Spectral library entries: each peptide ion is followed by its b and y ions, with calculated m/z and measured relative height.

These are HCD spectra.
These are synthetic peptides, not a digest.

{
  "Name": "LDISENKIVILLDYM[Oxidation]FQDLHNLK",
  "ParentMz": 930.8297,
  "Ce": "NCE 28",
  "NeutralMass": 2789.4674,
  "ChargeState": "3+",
  "data": [[147.1128, 331, "y1+"], [229.1183, 336, "b2+"], [260.1969, 224, "y2+"], [342.2024, 315, "b3+"], [374.2398, 534, "y3+"], [429.2344, 100, "b4+"], [506.7873, 295, "b9++"], [507.7720, 187, "y8++"], [511.2987, 532, "y4+"], [563.3293, 553, "b10++"], [581.2897, 182, "y9++"], [619.8714, 504, "b11++"], [624.3828, 336, "y5+"], [662.8214, 648, "y10++"], [676.4134, 85, "b12++"], [720.3348, 335, "y11++"], [733.9269, 215, "b13++"], [739.4097, 363, "y6+"], [776.8768, 205, "y12++"], [800.4149, 191, "b7+"], [833.4189, 385, "y13++"], [867.4683, 392, "y7+"], [889.9609, 207, "y14++"], [913.4989, 420, "b8+"], [996.0372, 105, "y16++"], [1012.5673, 819, "b9+"], [1014.5367, 805, "y8+"], [1117.1061, 170, "y18++"], [1125.6514, 999, "b10+"], [1161.5721, 428, "y9+"], [1209.1246, 111, "b20++"], [1225.1434, 303, "y20++"], [1238.7355, 418, "b11+"], [1266.1461, 210, "b21++"], [1324.6354, 311, "y10+"], [1351.8196, 115, "b12+"], [1439.6624, 426, "y11+"], [1466.8464, 271, "b13+"], [1552.7465, 205, "y12+"]]
}

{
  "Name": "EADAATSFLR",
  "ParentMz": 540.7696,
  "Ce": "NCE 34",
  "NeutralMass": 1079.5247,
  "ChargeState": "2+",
  "data": [[175.1190, 205, "y1+"], [201.0870, 92, "b2+"], [288.2030, 72, "y2+"], [312.1792, 4, "y5++"], [316.1139, 108, "b3+"], [387.1510, 35, "b4+"], [435.2714, 147, "y3+"], [458.1881, 6, "b5+"], [522.3035, 422, "y4+"], [623.3511, 999, "y5+"], [694.3882, 857, "y6+"], [765.4254, 378, "y7+"], [880.4523, 519, "y8+"], [951.4894, 50, "y9+"]]
}

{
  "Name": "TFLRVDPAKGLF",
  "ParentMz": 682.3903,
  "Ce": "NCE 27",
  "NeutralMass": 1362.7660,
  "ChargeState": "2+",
  "data": [[166.0863, 445, "y1+"], [249.1234, 68, "b2+"], [279.1703, 82, "y2+"], [336.1918, 45, "y3+"], [464.2867, 194, "y4+"], [514.7980, 144, "b9++"], [518.3085, 44, "b4+"], [543.3087, 533, "b10++"], [599.8508, 795, "b11++"], [617.3770, 40, "b5+"], [632.3766, 474, "y6+"], [732.4039, 999, "b6+"], [829.4567, 94, "b7+"], [900.4938, 726, "b8+"], [1028.5887, 262, "b9+"], [1085.6102, 52, "b10+"]]
}